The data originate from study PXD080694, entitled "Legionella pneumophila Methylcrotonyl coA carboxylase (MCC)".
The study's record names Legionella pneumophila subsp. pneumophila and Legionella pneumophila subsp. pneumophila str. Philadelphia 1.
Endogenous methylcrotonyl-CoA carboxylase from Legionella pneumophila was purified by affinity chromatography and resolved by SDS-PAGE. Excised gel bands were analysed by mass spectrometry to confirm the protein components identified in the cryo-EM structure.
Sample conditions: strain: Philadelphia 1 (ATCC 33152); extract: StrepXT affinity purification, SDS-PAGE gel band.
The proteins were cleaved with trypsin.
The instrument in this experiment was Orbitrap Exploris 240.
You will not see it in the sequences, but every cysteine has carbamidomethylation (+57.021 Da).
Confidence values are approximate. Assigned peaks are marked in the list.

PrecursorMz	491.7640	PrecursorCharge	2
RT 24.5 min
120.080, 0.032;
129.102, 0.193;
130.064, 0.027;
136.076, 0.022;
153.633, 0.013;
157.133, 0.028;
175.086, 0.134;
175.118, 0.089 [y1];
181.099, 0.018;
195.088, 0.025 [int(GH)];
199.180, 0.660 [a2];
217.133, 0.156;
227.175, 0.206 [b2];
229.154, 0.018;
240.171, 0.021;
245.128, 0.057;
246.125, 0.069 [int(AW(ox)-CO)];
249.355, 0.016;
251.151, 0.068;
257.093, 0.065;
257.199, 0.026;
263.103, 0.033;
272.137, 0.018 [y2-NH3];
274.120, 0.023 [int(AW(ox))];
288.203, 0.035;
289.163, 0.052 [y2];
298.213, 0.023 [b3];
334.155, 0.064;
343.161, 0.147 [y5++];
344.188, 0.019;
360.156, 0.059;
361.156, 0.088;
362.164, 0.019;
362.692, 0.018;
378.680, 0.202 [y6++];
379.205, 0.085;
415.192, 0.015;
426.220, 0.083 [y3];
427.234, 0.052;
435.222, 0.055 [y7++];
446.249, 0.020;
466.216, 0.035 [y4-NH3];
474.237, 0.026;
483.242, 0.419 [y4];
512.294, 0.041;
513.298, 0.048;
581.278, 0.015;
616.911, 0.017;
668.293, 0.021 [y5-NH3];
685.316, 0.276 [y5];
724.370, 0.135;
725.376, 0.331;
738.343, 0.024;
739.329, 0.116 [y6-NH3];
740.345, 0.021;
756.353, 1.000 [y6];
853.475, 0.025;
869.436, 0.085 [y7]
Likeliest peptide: LIAW(ox)GHNR [75%]